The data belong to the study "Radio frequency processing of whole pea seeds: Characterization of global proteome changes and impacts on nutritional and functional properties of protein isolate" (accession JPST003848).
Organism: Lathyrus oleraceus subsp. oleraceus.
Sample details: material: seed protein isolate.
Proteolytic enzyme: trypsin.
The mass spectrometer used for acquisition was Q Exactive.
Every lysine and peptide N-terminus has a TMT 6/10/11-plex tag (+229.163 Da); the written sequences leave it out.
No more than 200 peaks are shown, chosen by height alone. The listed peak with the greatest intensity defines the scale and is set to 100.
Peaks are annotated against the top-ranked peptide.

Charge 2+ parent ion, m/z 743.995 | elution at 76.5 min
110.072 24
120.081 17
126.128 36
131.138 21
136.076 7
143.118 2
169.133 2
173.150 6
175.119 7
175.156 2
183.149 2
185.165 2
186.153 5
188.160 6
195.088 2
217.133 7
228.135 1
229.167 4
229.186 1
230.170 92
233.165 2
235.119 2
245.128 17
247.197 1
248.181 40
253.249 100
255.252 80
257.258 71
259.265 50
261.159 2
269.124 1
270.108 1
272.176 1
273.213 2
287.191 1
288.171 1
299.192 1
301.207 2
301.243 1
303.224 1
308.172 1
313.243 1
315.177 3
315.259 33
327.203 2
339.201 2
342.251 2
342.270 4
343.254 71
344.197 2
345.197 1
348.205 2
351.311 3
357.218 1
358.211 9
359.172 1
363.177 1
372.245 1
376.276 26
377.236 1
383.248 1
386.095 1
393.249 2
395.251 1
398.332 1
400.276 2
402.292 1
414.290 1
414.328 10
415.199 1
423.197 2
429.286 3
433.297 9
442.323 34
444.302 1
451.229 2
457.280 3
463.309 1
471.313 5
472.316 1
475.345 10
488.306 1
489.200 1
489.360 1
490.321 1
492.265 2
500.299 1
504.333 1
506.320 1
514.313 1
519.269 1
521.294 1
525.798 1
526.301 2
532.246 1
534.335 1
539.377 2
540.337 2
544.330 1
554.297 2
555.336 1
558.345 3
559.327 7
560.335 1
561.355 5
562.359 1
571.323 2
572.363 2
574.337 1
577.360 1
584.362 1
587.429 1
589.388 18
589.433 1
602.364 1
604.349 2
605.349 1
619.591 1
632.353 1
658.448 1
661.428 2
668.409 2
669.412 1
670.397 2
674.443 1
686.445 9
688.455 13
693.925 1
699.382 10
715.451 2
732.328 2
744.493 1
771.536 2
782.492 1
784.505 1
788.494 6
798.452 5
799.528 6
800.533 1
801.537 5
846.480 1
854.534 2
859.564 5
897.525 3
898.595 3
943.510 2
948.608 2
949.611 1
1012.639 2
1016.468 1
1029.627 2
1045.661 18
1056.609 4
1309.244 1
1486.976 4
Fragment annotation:
- y1 +K, 376.276
- y2 +V, 475.345
- y3 +N, 589.388
- y4 +V, 688.455
- y5 +I, 801.537
- y6 +F, 948.608
- y7 +P, 1045.661
- b1 +L, 343.254
- b2 +V, 442.323
- b3 +P, 539.377
- b4 +F, 686.445
- b5 +I, 799.528
- b6 +V, 898.595
- b7 +N, 1012.639
- y3-NH3, 572.363
- a1, 315.259
- a2, 414.328
- a4, 658.448
- a5, 771.536
- prec, 1486.976
- IVN internal, 327.203
- VPF internal, 344.197
- PFI internal, 358.211
- VPFI internal, 457.280
- PFIVN internal, 571.323
- PFIVNV internal, 670.397
- imm(F), 120.081
- cleaved tag, 230.170
- tag reporter, 126.128
- tag reporter, 131.138
- VPF internal isotope, 345.197
- b5 isotope, 800.533
- y6 isotope, 949.611
Match: LVPFIVNVK - 0.99
PTMs: only the fixed ones; Theoretical neutral mass: 1485.9689 Da; Intensity explained: 43%; Bond coverage: 8 of 8; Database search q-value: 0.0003; Protein match: Enoyl reductase (ER) domain-containing protein (KIW84_074707, A0A9D5A093); Precursor neutral mass: 1485.975 Da; Residues whose order the peaks leave open: none